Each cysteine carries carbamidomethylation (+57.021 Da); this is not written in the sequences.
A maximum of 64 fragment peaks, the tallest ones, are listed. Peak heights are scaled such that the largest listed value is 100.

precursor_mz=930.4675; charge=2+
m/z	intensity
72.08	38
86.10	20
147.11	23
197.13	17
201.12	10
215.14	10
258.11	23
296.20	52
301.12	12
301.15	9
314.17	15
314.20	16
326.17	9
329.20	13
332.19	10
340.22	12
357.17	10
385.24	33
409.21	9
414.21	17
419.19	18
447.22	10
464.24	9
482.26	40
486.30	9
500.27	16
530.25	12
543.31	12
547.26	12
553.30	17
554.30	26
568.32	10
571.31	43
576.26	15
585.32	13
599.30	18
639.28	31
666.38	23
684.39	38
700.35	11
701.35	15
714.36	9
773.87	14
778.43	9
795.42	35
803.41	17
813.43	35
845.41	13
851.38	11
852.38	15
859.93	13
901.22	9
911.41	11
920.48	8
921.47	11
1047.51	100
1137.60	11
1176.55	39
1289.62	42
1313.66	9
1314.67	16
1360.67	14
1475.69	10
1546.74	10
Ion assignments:
imm(V): 72.08
imm(L/I): 86.10
y1: 147.11
b2-H2O: 197.13
int. TV: 201.12
b2: 215.14
int. ADA: 258.11
b3-H2O: 296.20
b3: 314.20
int. EPV: 326.17
y3: 332.19
b4: 385.24
y4: 447.22
b5-H2O: 482.26
b5: 500.27
a6: 543.31
b6-H2O: 553.30
b6: 571.31
y5: 576.26
b7-H2O: 666.38
b7: 684.39
y14 2+: 773.87
b8-H2O: 795.42
b8: 813.43
y7: 851.38
parent-H2O 2+: 921.47
y9: 1047.51
b11: 1137.60
y10: 1176.55
y11: 1289.62
y12: 1360.67
y13: 1475.69
y14: 1546.74
Peptide call: LTVADALEPVQFEDGQK, probability 99%
Molecular formula: C82H130N20O29
Precursor mass error: -5.8 ppm
Intensity explained: 66%
Bond coverage: 13 of 16
Precursor neutral mass: 1858.920 Da
Order not fixed by the main ion series: L1-T2, P9-V10, G15-Q16

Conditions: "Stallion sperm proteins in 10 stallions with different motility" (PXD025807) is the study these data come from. Source species: Equus caballus. Digestion: trypsin. The spectra were recorded with CID fragmentation.